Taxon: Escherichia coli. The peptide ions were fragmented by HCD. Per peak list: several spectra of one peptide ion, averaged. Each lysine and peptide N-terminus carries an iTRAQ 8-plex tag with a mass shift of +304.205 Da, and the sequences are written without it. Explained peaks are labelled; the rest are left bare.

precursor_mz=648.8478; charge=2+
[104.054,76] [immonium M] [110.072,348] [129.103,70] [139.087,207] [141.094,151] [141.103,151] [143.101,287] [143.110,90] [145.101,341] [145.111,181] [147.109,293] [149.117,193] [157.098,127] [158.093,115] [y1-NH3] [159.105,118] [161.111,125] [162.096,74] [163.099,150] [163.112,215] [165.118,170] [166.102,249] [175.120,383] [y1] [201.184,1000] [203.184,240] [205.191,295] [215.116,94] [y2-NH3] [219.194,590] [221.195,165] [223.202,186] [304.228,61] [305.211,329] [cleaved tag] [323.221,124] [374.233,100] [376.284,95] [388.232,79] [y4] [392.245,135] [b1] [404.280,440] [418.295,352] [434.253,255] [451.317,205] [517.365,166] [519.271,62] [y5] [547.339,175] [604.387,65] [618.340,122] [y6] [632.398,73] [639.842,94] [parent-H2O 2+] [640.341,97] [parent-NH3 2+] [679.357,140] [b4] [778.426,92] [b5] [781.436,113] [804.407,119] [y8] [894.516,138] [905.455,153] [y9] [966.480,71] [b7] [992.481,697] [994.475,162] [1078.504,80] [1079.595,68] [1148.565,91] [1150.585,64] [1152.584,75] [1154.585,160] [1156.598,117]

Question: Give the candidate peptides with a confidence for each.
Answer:
1. STGEVMGVGR, firm, 99%

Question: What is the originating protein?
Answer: Carbamoyl phosphate synthase large chain (carB, P00968), residues 913 to 922.

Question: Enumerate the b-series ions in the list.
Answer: b1, b4, b5 and b7.